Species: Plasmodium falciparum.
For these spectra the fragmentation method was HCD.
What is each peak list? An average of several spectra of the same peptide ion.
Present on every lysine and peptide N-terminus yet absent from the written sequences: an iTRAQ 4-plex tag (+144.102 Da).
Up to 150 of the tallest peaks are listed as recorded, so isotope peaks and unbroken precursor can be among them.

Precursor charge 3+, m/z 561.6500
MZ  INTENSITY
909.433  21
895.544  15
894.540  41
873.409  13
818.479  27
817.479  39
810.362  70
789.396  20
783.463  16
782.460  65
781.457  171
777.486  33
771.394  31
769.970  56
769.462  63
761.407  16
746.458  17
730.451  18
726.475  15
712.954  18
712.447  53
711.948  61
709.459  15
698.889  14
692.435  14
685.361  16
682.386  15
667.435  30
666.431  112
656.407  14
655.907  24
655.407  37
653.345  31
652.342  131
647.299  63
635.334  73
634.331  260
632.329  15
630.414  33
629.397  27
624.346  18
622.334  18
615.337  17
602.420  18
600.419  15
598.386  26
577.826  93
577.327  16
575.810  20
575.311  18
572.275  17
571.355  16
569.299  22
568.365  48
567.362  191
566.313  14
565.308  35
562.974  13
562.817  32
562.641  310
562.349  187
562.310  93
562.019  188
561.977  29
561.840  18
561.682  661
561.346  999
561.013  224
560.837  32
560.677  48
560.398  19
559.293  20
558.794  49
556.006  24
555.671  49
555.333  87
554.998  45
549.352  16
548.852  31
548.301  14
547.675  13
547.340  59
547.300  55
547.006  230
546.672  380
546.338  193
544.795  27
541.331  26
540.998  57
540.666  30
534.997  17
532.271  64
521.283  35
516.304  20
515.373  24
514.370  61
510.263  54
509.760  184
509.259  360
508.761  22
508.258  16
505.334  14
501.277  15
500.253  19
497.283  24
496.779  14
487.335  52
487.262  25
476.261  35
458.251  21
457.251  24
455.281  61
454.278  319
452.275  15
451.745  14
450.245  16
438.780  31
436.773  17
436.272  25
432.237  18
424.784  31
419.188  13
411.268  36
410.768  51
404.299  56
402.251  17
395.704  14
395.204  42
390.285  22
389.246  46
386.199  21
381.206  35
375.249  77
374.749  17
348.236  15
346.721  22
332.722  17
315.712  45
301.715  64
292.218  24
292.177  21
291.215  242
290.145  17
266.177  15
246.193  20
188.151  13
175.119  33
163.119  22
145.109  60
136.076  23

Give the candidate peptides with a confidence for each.
FTTASHIDVIYK
How sure: confident, 99%

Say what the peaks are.
mz,ion
136.076,Imm-Y
145.109,tag ion
291.215,y1
292.177,b1
292.218,y1 iso1
386.199,b6-H2O²⁺
395.204,b6²⁺
395.704,b6²⁺ iso1
436.272,y2-H2O
451.745,b7²⁺
454.278,y2
455.281,y2 iso1
476.261,b3-H2O
500.253,b8-H2O²⁺
509.259,b8²⁺
509.760,b8²⁺ iso1
510.263,b8²⁺ iso2
516.304,y7²⁺
547.300,b4-H2O
548.301,b4-H2O iso1
549.352,y3-H2O
558.794,b9²⁺
559.293,b9²⁺ iso1
565.308,b4
566.313,b4 iso1
567.362,y3
568.365,y3 iso1
615.337,b10²⁺
624.346,a5
634.331,b5-H2O
635.334,b5-H2O iso1
652.342,b5
653.345,b5 iso1
666.431,y4
667.435,y4 iso1
761.407,a6
771.394,b6-H2O
781.457,y5
782.460,y5 iso1
783.463,y5 iso2
789.396,b6
894.540,y6
895.544,y6 iso1

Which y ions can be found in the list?
y1, y2, y3, y4, y5, y6 and y7.

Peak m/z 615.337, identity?
At m/z 615.337 the ion is b10²⁺, which denotes the first 10 residues (FTTASHIDVI), charge 2+.

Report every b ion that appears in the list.
b1, b4, b5, b6, b7, b8, b9 and b10.